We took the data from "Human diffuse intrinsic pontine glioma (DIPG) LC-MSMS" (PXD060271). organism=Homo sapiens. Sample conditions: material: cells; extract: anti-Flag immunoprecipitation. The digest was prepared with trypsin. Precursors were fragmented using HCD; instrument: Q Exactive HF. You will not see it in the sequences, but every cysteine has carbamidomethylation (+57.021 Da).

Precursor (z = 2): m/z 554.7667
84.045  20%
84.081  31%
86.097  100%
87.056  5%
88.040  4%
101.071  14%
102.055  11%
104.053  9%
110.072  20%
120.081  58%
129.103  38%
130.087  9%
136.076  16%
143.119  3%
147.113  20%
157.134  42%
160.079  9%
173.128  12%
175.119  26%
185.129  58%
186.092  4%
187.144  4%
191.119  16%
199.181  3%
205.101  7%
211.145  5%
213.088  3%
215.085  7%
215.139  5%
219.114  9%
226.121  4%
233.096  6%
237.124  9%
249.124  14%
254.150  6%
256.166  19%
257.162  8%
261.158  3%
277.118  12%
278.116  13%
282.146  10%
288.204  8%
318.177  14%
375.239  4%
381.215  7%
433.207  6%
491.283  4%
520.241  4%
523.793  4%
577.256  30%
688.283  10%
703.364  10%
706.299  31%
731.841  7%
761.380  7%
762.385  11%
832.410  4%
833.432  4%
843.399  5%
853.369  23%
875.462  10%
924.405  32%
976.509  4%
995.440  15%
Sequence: LAAFEGSDGNK
Estimated confidence: 0.99
Runners-up: none found
Cleavages seen: 10 of 10 | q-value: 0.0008 | Organism: Homo sapiens | Observed mass: 1107.519 Da | Peptide ends: one end was not made by the enzyme | Order not fixed by the main ion series: none
What each peak is: 86.097 immonium L/I, 120.081 immonium F, 185.129 b2, 157.134 a2, 129.103 y1-H2O, 924.405 y9, 706.299 y7, 84.081 immonium K-NH3, 577.256 y6, 853.369 y8, 84.045 immonium E-H2O, 147.113 y1, 256.166 b3, 191.119 AF-CO internal, 995.440 y10, 249.124 FE-CO internal, 318.177 y3, 277.118 FE internal, 102.055 immonium E, 688.283 y7-H2O, 219.114 AF internal, 130.087 y1-NH3, 433.207 y4, 87.056 immonium N, 88.040 immonium D, 520.241 y5, 261.158 y2